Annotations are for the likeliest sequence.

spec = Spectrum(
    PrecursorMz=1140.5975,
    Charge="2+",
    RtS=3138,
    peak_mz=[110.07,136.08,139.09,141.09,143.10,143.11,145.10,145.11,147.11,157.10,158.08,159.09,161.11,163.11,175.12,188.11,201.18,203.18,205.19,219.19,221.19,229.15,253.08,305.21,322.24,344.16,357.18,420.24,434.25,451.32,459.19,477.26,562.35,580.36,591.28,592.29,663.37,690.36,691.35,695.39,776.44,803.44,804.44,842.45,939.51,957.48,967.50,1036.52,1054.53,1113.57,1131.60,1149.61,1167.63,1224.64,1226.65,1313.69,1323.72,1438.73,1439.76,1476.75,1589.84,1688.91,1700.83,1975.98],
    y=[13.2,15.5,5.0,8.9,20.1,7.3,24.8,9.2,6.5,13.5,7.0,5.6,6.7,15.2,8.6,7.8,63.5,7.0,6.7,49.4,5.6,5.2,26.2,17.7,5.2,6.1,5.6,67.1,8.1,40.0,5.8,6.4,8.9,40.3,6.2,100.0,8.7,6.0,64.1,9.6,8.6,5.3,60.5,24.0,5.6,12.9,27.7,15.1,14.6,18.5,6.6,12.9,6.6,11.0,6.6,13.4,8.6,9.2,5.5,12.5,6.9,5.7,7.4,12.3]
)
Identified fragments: y1 +K[+304.2054] (451.32); y2 +E (580.36); y3 +D (695.39); y4 +F (842.45); y5 +D (957.48); y7 +GV (1113.57); y8 +L (1226.65); y9 +S (1313.69); y10 +Y (1476.75); y11 +I (1589.84); y12 +V (1688.91); b1 +[+304.2054]-D (420.24); b2 +G (477.26); b3 +D (592.29); b4 +V (691.35); b5 +I (804.44); b6 +Y (967.50); b7 +S (1054.53); b8 +L (1167.63); b9 +G (1224.64); b10 +V (1323.72); b11 +D (1438.73); b13 +FD (1700.83); y2-H2O (562.35); b7-H2O (1036.52); b8-H2O (1149.61); a5 (776.44); a6 (939.51); precursor-H2O^2 (1131.60); int GV (157.10); imm. Y (136.08); whole tag (305.21)
Plausible peptides:
#1 [+304.2054]-DGDVIYSLGVDFDEK[+304.2054]	0.99
Modifications: an iTRAQ 8-plex tag on the N-terminus and an iTRAQ 8-plex tag on K15; Elemental formula: C88[13C]14H158N22[15N]2O34; Theoretical neutral mass: 2279.1783 Da; Share of listed intensity explained: 64%; Bond coverage: 14 of 14; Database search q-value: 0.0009; From protein: Uncharacterized protein (C7M84_005126, A0A423TIK6); Species: Penaeus vannamei; Stretches of unproven order: none

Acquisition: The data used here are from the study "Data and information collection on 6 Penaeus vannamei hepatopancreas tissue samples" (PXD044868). The analysed material came from Penaeus vannamei. Sample conditions: material: hepatopancreas; treatment: white spot syndrome virus infection; time: 12 h post infection. The protein sample was treated with trypsin for digestion. Run on Q Exactive HF.